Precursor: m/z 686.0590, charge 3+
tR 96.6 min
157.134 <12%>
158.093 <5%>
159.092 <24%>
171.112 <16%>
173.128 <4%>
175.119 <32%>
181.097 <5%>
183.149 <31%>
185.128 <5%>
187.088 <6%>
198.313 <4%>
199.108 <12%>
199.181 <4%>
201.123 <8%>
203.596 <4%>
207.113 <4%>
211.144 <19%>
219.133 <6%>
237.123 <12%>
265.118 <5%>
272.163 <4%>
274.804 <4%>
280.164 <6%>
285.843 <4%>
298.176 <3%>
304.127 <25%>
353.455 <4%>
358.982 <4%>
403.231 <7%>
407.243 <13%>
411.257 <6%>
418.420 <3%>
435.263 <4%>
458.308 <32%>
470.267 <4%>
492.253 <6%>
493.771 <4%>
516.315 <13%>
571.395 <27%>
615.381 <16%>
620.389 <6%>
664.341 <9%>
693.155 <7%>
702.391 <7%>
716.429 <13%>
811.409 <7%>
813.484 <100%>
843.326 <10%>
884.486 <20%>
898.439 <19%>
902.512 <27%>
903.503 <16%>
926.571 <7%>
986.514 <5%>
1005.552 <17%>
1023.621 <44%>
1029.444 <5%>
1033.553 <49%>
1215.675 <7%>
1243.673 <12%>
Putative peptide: TYARPIISMPLPTVLLDR
ID confidence: 99%
Formula: C94H158N24O25S
Error: +0.1 ppm
Share of listed intensity explained: 65%
Bonds covered: 12 of 17
Protein match: Dmx like 2 (DMXL2, F1MWB8)
Residues: 476-493
Protein's organism: Bos taurus
Neutral mass: 2055.155 Da
Order taken from the database: T1-Y2, A3-R4, P5-I6, I7-S8, L16-D17
What each peak is: y1-17 (158.093), internal PT-28 (171.112), internal IS-28 (173.128), y1 (175.119), internal PT-18 (181.097), internal PI-28 (183.149), internal PT (199.108), internal IS (201.123), internal PI (211.144), a2 (237.123), b2 (265.118), internal PTV-18 (280.164), internal PTV (298.176), y3 (403.231), y7(2+) (407.243), internal PIIS (411.257), b4 (492.253), y4 (516.315), y5 (615.381), b6 (702.391), y6 (716.429), y7 (813.484), b8-18 (884.486), b8 (902.512), y8 (926.571), a9 (1005.552), y9 (1023.621), b9 (1033.553), b11 (1243.673)

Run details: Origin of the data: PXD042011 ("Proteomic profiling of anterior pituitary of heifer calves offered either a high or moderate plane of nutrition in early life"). The sample derives from Bos taurus. Proteolytic enzyme: trypsin. The measurements used Q Exactive HF as the mass spectrometer and HCD for fragmentation.